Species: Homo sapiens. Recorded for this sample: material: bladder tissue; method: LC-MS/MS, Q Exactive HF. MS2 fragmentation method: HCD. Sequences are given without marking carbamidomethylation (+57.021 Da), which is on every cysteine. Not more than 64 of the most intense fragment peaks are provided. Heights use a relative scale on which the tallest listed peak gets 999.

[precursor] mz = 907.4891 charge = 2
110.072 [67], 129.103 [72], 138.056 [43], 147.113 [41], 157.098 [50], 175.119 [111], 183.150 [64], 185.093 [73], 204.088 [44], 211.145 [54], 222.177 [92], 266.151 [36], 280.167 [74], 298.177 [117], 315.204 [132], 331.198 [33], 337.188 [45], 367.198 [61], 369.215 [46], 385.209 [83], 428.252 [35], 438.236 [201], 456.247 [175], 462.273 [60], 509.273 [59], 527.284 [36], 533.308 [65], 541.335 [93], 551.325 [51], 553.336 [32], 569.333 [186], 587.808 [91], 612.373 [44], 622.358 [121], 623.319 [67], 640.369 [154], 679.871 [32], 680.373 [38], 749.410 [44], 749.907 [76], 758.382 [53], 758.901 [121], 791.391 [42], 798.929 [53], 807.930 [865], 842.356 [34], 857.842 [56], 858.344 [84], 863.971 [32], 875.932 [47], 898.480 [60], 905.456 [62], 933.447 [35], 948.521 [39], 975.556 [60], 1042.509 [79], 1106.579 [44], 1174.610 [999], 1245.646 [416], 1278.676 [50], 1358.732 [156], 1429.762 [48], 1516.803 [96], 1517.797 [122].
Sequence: SPISALAPTGKEEGLSTR
Match probability: 99%
Mods: none
Chemical formula: C77H132N22O28
Calculated mass: 1812.9581 Da
Mass error: +3.0 ppm
Backbone bonds with an ion: 10 of 17
Taxon: Homo sapiens
Neutral mass: 1812.964 Da
Order not fixed by the main ion series: P8-K11, G14-T17
Fragment annotation:
175.12  y1
533.31  y5
791.39  y7
1174.61  y11
587.81  y11 2+
1245.65  y12
1358.73  y13
679.87  y13 2+
1429.76  y14
1516.80  y15
758.90  y15 2+
863.97  y17 2+
185.09  b2
298.18  b3
385.21  b4
456.25  b5
569.33  b6
640.37  b7
280.17  b3-H2O
367.20  b4-H2O
438.24  b5-H2O
551.33  b6-H2O
622.36  b7-H2O
157.10  a2
428.25  a5
541.34  a6
612.37  a7
898.48  prec-H2O 2+
183.15  int(PI-CO)
211.15  int(PI)
369.22  int(PISA)
553.34  int(PISALA)
680.37  y13 2+ isotope
1517.80  y15 isotope